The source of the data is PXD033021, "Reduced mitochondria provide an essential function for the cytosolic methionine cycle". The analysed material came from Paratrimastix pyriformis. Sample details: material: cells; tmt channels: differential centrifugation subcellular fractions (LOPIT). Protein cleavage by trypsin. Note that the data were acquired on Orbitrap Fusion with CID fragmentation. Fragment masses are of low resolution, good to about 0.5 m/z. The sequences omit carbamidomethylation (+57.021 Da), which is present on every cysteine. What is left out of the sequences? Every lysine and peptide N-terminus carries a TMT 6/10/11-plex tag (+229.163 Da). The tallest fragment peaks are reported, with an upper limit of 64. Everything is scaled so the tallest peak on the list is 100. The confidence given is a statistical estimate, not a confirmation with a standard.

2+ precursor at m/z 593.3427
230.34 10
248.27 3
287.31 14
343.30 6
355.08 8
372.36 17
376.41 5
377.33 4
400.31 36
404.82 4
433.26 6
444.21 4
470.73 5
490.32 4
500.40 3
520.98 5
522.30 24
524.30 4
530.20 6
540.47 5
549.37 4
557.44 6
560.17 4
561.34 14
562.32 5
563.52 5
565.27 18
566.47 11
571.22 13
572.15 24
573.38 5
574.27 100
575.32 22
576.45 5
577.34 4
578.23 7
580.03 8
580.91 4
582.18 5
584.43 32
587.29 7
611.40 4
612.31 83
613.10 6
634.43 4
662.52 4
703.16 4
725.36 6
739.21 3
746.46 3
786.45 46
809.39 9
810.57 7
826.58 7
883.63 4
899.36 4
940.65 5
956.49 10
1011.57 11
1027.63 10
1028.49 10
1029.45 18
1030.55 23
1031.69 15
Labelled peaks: 574.27 = y6, 786.45 = y8, 287.31 = b1, 400.31 = b2, 612.31 = b4, 725.36 = b5, 826.58 = b6, 883.63 = b7, 940.65 = b8, 1011.57 = b9, 444.21 = y5-NH3, 372.36 = a2, 584.43 = precursor-H2O^2, 575.32 = y6 M+1
Match: GLPDITGGAR
Conf.: very strong, 99%
Elemental formula: C48[13C]4H89N14[15N]O16
Intensity explained: 50%
Bond coverage: 8 of 9
Protein: Uncharacterized protein (PAPYR_515, A0ABQ8UVU6)
Protein positions: 445-454
Protein's organism: Paratrimastix pyriformis
Order not fixed by the main ion series: P3-D4